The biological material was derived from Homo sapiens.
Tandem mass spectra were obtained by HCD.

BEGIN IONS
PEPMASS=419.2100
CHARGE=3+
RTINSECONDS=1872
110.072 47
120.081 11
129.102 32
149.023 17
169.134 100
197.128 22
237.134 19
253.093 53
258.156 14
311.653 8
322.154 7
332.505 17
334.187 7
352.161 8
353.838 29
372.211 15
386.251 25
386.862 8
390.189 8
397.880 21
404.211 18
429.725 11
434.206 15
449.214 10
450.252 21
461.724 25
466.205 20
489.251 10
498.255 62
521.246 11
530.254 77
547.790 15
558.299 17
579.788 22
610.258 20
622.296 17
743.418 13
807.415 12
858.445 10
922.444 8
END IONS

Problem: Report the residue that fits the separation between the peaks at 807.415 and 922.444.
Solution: The residue matching the gap of 115.029 is aspartate (D), residue mass 115.027.

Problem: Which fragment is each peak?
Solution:
y3	450.252
y5	622.296
y5²⁺	311.653
y7	807.415
y7²⁺	404.211
y8	922.444
y8²⁺	461.724
y9²⁺	530.254
y9³⁺	353.838
y10²⁺	579.788
y10³⁺	386.862
b2	197.128
b3	334.187
b4	449.214
y1-H2O	129.102
y3-CH4SO	386.251
y5-CH4SO	558.299
y7-CH4SO	743.418
y7-CH4SO²⁺	372.211
y8-CH4SO	858.445
y8-CH4SO²⁺	429.725
y9-CH4SO²⁺	498.255
y9-H2O²⁺	521.246
y10-CH4SO²⁺	547.790
a2	169.134
precursor-CH4SO³⁺	397.880
VH internal	237.134
HD internal	253.093
VHD internal	352.161
imm(H)	110.072

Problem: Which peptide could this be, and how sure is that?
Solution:
1) PVHDGKGDM(ox)RK: confident